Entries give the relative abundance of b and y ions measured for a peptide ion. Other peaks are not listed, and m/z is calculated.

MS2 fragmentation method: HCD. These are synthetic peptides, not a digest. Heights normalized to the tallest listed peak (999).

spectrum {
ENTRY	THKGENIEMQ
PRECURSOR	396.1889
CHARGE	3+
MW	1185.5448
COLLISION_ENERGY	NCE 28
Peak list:
147.076 999 y1
239.114 422 b2
278.117 69 y2
334.162 101 b6++
367.209 71 b3
390.704 339 b7++
455.225 419 b8++
520.745 46 b9++
553.273 145 b5
667.316 331 b6
780.400 256 b7
909.442 336 b8
}

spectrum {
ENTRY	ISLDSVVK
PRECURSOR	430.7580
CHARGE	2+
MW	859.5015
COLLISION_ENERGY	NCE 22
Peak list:
147.113 34 y1
201.123 401 b2
246.181 24 y2
314.207 3 b3
330.700 29 y6++
345.250 5 y3
374.216 16 y7++
429.234 12 b4
432.282 52 y4
516.266 1 b5
547.309 144 y5
615.335 5 b6
660.393 689 y6
714.403 4 b7
747.425 999 y7
}

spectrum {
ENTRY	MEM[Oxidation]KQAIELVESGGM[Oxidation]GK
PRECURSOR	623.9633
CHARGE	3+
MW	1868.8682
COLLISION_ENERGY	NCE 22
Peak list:
147.113 6 y1
204.134 37 y2
261.090 29 b2
341.147 27 y7++
351.170 9 y3
368.162 11 b6++
390.681 97 y8++
408.126 9 b3
408.191 88 y4
424.704 86 b7++
447.223 82 y9++
465.213 349 y5
489.225 410 b8++
511.745 62 y10++
545.767 977 b9++
552.245 497 y6
568.287 13 y11++
595.301 613 b10++
659.823 365 b11++
664.279 29 b5
681.287 999 y7
703.339 198 b12++
731.849 24 b13++
735.316 62 b6
760.360 12 b14++
780.356 392 y8
805.400 54 y15++
833.878 31 b15++
848.400 120 b7
862.389 11 b16++
869.921 30 y16++
893.440 144 y9
977.443 184 b8
1022.482 108 y10
1090.527 144 b9
1189.596 39 b10
}

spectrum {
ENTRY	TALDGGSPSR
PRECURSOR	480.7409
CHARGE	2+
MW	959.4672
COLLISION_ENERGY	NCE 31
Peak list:
173.092 732 b2
175.119 50 y1
286.176 126 b3
359.204 113 y3
394.698 222 y8++
401.203 134 b4
430.217 42 y9++
446.236 64 y4
503.257 151 y5
560.279 698 y6
602.278 154 b7
675.306 999 y7
788.390 530 y8
859.427 35 y9
}

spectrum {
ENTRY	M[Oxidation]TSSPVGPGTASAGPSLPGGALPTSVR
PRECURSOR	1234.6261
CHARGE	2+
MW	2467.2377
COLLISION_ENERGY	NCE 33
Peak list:
175.119 90 y1
249.090 205 b2
274.187 23 y2
336.122 29 b3
361.219 46 y3
423.154 118 b4
462.267 24 y4
520.207 21 b5
559.320 517 y5
619.276 55 b6
672.404 114 y6
676.297 36 b7
743.441 28 y7
800.462 41 y8
830.371 9 b9
857.484 47 y9
896.981 71 y20++
925.492 108 y21++
931.419 22 b10
954.537 999 y10
1002.456 16 b11
1023.553 103 y23++
1067.069 15 y24++
1067.621 91 y11
1089.488 9 b12
1154.653 33 y12
1160.525 16 b13
1217.547 12 b14
1251.706 250 y13
1308.727 404 y14
1379.764 183 y15
1466.796 235 y16
1537.833 148 y17
1638.881 43 y18
1695.902 25 y19
1792.955 131 y20
1849.977 161 y21
1949.045 10 y22
}

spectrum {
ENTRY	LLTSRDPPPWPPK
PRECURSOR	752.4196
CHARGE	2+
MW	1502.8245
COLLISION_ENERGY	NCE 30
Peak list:
147.113 139 y1
244.166 183 y2
341.218 999 y3
440.748 66 b8++
489.274 113 b9++
630.840 125 b11++
686.383 741 b6
721.403 59 y6
818.456 453 y7
1163.621 758 b10
}

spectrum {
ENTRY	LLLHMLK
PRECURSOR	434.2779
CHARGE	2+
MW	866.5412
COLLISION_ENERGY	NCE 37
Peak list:
147.113 762 y1
227.175 467 b2
260.197 380 y2
264.652 218 y4++
321.194 120 y5++
340.259 20 b3
377.736 46 y6++
391.237 999 y3
477.318 141 b4
528.296 815 y4
608.359 181 b5
641.380 573 y5
754.464 233 y6
}

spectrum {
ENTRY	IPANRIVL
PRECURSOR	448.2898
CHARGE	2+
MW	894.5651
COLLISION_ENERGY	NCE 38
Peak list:
132.102 74 y1
211.144 29 b2
231.170 43 y2
276.666 292 b5++
344.254 4 y3
391.748 172 y7++
396.224 5 b4
500.355 36 y4
552.325 243 b5
614.398 362 y5
665.409 12 b6
685.436 999 y6
764.478 19 b7
782.488 671 y7
}